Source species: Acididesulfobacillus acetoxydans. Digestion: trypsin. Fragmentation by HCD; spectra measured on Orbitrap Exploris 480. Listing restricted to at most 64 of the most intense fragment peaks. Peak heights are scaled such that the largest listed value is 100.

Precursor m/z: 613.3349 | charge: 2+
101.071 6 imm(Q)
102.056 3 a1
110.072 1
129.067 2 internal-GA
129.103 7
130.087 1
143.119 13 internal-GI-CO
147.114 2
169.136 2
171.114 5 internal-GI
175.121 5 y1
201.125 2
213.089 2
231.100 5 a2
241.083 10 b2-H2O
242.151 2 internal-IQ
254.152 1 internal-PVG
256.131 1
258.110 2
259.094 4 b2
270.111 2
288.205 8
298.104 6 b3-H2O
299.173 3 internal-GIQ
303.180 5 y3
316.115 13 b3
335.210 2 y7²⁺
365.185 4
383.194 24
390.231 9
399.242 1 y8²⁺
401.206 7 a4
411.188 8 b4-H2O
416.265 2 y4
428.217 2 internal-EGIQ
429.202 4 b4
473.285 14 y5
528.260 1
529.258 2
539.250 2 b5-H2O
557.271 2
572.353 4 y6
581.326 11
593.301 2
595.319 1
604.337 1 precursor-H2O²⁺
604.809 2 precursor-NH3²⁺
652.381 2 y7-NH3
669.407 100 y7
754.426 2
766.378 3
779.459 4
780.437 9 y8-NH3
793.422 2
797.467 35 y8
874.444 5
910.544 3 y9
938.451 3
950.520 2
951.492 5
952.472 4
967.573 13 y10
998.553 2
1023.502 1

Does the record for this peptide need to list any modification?
No, none.

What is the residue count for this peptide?
Length: 12 residues.

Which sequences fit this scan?
#1 EEGIQPVGLGAR | confident

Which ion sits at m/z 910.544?
Ion: y9. m/z: 910.544. Corresponds to the last 9 residues (IQPVGLGAR), charge 1+.

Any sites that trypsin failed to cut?
No.

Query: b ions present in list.
b2, b3 and b4.